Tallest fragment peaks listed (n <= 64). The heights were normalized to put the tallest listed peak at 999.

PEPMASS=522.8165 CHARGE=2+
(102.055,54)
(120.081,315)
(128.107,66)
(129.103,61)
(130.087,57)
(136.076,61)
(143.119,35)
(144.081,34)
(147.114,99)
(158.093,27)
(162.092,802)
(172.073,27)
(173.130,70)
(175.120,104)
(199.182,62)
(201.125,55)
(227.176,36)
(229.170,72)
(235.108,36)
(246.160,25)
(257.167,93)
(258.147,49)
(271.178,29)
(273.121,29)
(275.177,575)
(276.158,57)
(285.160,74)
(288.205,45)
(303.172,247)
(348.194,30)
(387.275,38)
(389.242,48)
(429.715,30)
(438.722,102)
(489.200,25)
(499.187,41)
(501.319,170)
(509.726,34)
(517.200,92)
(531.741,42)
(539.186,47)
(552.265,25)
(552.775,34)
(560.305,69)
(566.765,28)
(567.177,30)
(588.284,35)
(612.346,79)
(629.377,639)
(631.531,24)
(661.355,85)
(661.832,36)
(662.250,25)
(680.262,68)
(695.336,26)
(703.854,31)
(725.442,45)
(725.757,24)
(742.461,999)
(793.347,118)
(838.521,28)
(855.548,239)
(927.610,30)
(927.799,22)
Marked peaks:
120.081: immonium F
158.093: y1-NH3
162.092: a1
175.120: y1
199.182: internal-LI-CO
227.176: internal-LI
271.178: y2-NH3
275.177: a2
285.160: b2-H2O
288.205: y2
303.172: b2
387.275: y3
501.319: y4
612.346: y5-NH3
629.377: y5
725.442: y6-NH3
742.461: y6
838.521: y7-NH3
855.548: y7
Candidates: {"(ac)-FLIQNVLR": "almost certain"}
Elemental formula: C49H81N13O12 | Monoisotopic mass: 1043.6128 Da | Precursor error: +5.4 ppm | Bonds covered: 7 of 7 | Protein: Isoleucine--tRNA ligase, cytoplasmic (IARS1, P41252) | Location: 662-669 | Observed mass: 1043.618 Da | Residues the ladder does not order: none

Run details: The origin of the sample is Homo sapiens. Proteins were cut into peptides with trypsin. The data were collected using HCD fragmentation.